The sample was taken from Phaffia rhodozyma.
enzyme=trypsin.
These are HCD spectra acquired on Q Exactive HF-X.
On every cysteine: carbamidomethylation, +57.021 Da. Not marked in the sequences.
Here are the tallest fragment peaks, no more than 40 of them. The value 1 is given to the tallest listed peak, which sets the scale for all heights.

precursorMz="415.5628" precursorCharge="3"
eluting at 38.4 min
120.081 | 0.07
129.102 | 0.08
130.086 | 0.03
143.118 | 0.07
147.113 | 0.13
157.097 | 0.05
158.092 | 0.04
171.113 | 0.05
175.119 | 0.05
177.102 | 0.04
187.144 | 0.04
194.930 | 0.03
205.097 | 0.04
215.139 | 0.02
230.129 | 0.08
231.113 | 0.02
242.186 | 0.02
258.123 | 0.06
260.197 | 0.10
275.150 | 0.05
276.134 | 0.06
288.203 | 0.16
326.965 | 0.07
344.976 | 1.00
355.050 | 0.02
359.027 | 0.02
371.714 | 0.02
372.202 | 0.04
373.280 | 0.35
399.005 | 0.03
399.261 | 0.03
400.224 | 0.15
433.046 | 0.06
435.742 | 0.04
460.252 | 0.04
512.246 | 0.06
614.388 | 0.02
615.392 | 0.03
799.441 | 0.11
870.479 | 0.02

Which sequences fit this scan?
VAGFAPK(+114.04)GDLR
Match confidence: firm, 99%
Runners-up: none in contention

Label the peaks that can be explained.
175.12: y1, 288.20: y2, 460.25: y4, 799.44: y6, 400.22: y6^2+, 870.48: y7, 435.74: y7^2+, 171.11: b2, 158.09: y1-NH3, 143.12: a2, 276.13: int AGF, 512.25: int PK(+114.04)GD, 120.08: imm. F

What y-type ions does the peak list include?
y1, y2, y4, y6 and y7.

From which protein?
Predicted membrane protein (A0A0F7SQG2), residues 415 to 425.